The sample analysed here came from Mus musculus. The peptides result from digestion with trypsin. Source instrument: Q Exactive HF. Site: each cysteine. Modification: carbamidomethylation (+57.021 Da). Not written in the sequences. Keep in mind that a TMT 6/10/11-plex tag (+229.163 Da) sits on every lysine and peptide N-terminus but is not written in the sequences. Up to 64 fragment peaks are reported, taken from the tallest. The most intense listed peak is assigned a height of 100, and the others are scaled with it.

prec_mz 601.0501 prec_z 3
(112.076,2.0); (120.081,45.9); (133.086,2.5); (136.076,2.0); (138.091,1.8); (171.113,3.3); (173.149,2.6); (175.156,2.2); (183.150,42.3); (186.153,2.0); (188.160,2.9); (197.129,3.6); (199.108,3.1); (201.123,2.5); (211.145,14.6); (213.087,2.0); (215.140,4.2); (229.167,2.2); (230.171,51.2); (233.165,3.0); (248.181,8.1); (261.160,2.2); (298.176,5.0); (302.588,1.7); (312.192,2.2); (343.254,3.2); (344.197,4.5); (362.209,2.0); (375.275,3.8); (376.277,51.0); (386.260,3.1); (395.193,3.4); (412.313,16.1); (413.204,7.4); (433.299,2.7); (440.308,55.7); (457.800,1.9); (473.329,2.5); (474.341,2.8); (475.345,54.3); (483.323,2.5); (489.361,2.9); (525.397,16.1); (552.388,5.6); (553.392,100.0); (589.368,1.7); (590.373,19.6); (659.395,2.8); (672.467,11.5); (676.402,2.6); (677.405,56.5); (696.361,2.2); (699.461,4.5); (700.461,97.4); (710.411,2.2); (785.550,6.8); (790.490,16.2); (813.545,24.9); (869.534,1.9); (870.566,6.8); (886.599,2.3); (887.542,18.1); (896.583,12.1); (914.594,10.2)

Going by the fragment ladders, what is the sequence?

The neutral mass calculated from the precursor m/z 601.0501 and charge 3+ is 1800.128 Da.

Reading the y ions from the C-terminus, with water plus a proton (19.018) as the start:
y1 376.277: +357.259 = K(+229.16)
y2 475.345: +99.068 = V
y3 590.373: +115.028 = D
y4 677.405: +87.032 = S
y5 790.490: +113.085 = L/I
y6 887.542: +97.052 = P
Taking the last y ion from MH+ leaves 913.59 = a gap of unknown composition

b ions in order from the N-terminus, measured from a proton (1.007):
b2 440.308: +439.301 = possibly L/I + P, after taking off the terminal +229.16
b3 553.392: +113.084 = L/I
b4 700.461: +147.069 = F
b5 813.545: +113.084 = L/I
b6 914.594: +101.049 = T

So far the sequence reads {439.301}LFLTPLSDVK, with masses in place of the unread parts. Any L could be I.

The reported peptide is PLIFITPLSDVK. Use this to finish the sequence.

- [+229.1629]-PL: calculated 439.300, observed 439.301
Total: 1800.117 Da calculated, 1800.128 Da from the precursor.

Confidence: secure
Peak labels:
y1 376.277
y2 475.345
y3 590.373
y4 677.405
y5 790.490
y6 887.542
b2 440.308
b3 553.392
b4 700.461
b5 813.545
b6 914.594
y4-18 659.395
y6-18 869.534
b6-18 896.583
a2 412.313
a3 525.397
a4 672.467
a5 785.550
a6 886.599
TP-28 internal 171.113
PL-28 internal 183.150
IT-18 internal 197.129
TP internal 199.108
LS internal 201.123
PL internal 211.145
IT internal 215.140
IF-28 internal 233.165
IF internal 261.160
PLS internal 298.176
ITP internal 312.192
FIT-18 internal 344.197
FIT internal 362.209
PLSD internal 413.204
immonium F 120.081
intact tag 230.171